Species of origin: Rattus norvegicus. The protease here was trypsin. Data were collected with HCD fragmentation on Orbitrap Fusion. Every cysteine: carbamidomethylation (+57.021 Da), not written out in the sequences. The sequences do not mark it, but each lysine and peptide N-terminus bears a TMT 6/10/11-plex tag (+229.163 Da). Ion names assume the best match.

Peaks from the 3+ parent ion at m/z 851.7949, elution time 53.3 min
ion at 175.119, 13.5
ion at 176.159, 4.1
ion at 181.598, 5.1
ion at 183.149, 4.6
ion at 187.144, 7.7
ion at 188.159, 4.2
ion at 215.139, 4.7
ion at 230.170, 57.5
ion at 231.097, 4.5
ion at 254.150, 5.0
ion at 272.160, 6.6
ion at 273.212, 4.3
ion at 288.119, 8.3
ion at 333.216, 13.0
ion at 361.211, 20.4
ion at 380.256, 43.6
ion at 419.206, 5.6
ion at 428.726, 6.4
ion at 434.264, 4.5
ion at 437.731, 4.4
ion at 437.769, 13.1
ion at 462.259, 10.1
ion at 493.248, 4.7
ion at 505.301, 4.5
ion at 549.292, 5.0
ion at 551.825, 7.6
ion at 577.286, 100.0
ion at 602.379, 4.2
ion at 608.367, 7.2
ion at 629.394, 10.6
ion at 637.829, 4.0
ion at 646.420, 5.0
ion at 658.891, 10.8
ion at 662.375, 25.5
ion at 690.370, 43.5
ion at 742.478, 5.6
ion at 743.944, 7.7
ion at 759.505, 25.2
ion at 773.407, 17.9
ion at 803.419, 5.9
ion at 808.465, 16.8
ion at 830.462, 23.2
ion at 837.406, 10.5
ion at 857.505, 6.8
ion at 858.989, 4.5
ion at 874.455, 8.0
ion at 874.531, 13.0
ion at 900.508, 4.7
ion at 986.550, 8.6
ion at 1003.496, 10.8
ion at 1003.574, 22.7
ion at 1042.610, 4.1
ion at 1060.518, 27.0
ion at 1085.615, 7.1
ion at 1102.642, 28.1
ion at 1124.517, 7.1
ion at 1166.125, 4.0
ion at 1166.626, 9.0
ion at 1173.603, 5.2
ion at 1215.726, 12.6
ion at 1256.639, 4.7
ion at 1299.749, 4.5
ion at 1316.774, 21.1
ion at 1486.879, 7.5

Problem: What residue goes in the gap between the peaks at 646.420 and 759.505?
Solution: A difference of 113.085 is observed; it matches leucine or isoleucine (L/I), residue mass 113.084.

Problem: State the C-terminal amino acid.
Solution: Arginine, symbol R.

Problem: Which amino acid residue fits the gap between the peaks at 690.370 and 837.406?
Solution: The gap equals 147.036 and corresponds to methionine (M) with oxidation, which has a residue mass of 147.035.

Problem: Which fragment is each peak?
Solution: 175.119 = y1+, 187.144 = int. IT-CO, 215.139 = int. IT, 230.170 = intact tag, 231.097 = int. TE, 254.150 = int. GIT-H2O, 272.160 = int. GIT, 288.119 = int. TEG, 333.216 = a1+, 361.211 = b1+, 380.256 = y4++, 434.264 = a2+, 437.769 = y5++, 462.259 = b2+, 549.292 = a3+, 551.825 = y7++, 577.286 = b3+, 608.367 = y8++, 629.394 = y3-NH3+, 646.420 = y3+, 658.891 = y9++, 662.375 = a4+, 690.370 = b4+, 742.478 = y4-NH3+, 743.944 = y11++, 759.505 = y4+, 773.407 = b5-CH4SO+, 808.465 = y12++, 830.462 = precursor-CH4SO+++, 837.406 = b5+, 857.505 = y5-NH3+, 858.989 = y13++, 874.455 = b6-CH4SO+, 874.531 = y5+, 986.550 = y6-NH3+, 1003.496 = b7-CH4SO+, 1003.574 = y6+, 1060.518 = b8-CH4SO+, 1085.615 = y7-NH3+, 1102.642 = y7+, 1124.517 = b8+, 1173.603 = b9-CH4SO+, 1215.726 = y8+, 1299.749 = y9-NH3+, 1316.774 = y9+, 1486.879 = y11+

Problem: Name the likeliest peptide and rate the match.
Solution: MTDIM[+15.9949]TEGITIVEDINKR (confidence 99%)

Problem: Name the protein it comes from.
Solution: Syntaxin-binding protein 1 (Stxbp1, P61765), residues 47 to 64.

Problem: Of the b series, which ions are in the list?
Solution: b1, b2, b3, b4, b5 and b8.